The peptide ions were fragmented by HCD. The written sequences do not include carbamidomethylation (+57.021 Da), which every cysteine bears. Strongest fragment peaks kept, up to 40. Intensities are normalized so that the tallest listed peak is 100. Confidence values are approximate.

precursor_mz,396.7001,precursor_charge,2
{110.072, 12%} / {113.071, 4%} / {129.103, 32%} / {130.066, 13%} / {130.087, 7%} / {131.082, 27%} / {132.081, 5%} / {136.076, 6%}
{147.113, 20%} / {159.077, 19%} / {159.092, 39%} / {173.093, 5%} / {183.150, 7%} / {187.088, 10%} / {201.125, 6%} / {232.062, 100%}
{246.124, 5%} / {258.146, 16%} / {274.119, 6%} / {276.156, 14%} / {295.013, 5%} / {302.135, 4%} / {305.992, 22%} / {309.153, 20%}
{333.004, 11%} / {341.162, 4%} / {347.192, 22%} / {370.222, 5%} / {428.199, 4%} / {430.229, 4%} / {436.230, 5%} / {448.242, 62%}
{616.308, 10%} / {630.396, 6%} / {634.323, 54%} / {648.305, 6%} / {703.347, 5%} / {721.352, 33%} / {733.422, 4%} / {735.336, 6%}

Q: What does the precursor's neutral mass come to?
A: Evaluating 2 × (m/z − 1.00728) gives 791.386 Da.

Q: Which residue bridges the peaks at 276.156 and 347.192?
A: The residue mass of alanine (A) is 71.037, which matches the gap of 71.036.

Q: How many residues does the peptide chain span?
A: Its length is 7 residues.

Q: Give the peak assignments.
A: 147.113 (y1 +K), 276.156 (y2 +E), 347.192 (y3 +A), 448.242 (y4 +T), 634.323 (y5 +W), 721.352 (y6 +S), 159.077 (b2 +AS), 129.103 (y1-H2O), 130.087 (y1-NH3), 258.146 (y2-H2O), 430.229 (y4-H2O), 616.308 (y5-H2O), 309.153 (y5-NH3^2), 703.347 (y6-H2O), 428.199 (b4-H2O), 131.082 (a2), 173.093 (int. TA), 246.124 (int. SW-CO), 274.119 (int. SW), 302.135 (int. TAE), 159.092 (immonium W)

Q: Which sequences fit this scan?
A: ASWTAEK, very strong

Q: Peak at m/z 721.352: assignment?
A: What appears at m/z 721.352 is y6, namely the last 6 residues (SWTAEK), charge 1+.

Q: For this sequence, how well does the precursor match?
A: The theoretical m/z is 396.6980, which gives an error of +5.4 ppm.